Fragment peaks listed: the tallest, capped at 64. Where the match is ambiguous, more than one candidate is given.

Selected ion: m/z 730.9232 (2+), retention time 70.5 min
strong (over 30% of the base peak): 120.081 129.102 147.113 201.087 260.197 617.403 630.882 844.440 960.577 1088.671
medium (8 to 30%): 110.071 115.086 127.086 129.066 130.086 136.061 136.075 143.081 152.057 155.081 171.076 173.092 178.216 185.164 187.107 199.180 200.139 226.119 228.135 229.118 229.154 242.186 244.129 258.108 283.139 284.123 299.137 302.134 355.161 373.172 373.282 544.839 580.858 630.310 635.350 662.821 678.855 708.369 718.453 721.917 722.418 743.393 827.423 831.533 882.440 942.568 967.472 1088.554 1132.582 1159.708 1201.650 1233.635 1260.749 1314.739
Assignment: AETAKELTPFLLK (confidence 0.99)
Modifications: none
Monoisotopic mass: 1459.8286 Da
Mass error: +2.2 ppm
Explained intensity: 68%
Backbone bonds with an ion: 10 of 12
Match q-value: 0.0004
From protein: Glycine N-acyltransferase (GLYAT, Q6IB77)
Position in protein: 137-149
Taxon: Homo sapiens
Measured neutral mass: 1459.832 Da
Annotation: 147.113 is y_1, 260.197 is y_2, 373.282 is y_3, 617.403 is y_5, 718.453 is y_6, 831.533 is y_7, 960.577 is y_8, 1088.671 is y_9, 544.839 is y_9++, 1159.708 is y_10, 1260.749 is y_11, 630.882 is y_11++, 201.087 is b_2, 302.134 is b_3, 373.172 is b_4, 630.310 is b_6, 743.393 is b_7, 844.440 is b_8, 1088.554 is b_10, 1201.650 is b_11, 1314.739 is b_12, 129.102 is y_1-H2O, 130.086 is y_1-NH3, 242.186 is y_2-H2O, 942.568 is y_8-H2O, 284.123 is b_3-H2O, 355.161 is b_4-H2O, 173.092 is a_2, 721.917 is precursor-H2O++, 200.139 is internal AK, 120.081 is immonium F, 722.418 is precursor-H2O++ 13C

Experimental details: Species sampled: Homo sapiens. Sample details: extract: HLA-I bound peptides (immunoprecipitation). Digestion enzyme: none used. The peptide ions were fragmented by HCD; the mass spectrometer was Orbitrap Fusion Lumos.